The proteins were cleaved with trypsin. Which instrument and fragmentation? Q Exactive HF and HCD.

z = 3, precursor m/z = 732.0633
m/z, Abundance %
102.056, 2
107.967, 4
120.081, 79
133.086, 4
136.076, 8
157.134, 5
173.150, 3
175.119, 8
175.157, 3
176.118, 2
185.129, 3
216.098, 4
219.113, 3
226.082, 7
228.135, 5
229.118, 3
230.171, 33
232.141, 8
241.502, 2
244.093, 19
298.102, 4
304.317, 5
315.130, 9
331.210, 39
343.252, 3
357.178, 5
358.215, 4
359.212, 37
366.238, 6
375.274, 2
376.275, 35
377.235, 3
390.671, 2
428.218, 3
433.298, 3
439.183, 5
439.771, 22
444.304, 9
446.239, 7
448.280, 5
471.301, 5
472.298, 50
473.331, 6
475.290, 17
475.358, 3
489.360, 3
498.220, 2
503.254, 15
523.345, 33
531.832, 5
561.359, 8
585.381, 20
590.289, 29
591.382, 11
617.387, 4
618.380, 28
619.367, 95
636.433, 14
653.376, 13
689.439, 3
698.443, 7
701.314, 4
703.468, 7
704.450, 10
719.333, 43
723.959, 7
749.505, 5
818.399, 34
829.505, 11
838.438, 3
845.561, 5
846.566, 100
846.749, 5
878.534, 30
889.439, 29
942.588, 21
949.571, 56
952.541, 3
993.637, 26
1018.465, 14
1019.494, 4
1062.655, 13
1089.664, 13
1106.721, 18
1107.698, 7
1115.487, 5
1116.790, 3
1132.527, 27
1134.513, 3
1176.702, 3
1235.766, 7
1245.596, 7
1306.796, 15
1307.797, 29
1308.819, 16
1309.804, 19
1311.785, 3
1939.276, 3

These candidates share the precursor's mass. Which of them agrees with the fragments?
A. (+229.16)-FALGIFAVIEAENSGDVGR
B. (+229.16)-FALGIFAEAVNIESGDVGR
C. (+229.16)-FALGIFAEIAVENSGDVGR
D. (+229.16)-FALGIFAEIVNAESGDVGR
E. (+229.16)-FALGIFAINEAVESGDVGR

Answer: E
Matching b and y ions: 13 for A, 14 for B, 13 for C, 14 for D and 20 for E.

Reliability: 0.99
Ion assignments: 102.056 is E immonium, 120.081 is F immonium, 175.119 is y1, 230.171 is whole tag, 232.141 is y2, 315.130 is int NEA, 331.210 is y3, 357.178 is int INE, 377.235 is b1, 428.218 is y4-H2O, 446.239 is y4, 448.280 is b2, 503.254 is y5, 561.359 is b3, 590.289 is y6, 618.380 is b4, 701.314 is y7-H2O, 719.333 is y7, 818.399 is y8, 878.534 is b6, 889.439 is y9, 949.571 is b7, 1018.465 is y10, 1062.655 is b8, 1115.487 is y11-NH3, 1132.527 is y11, 1176.702 is b9, 1245.596 is y12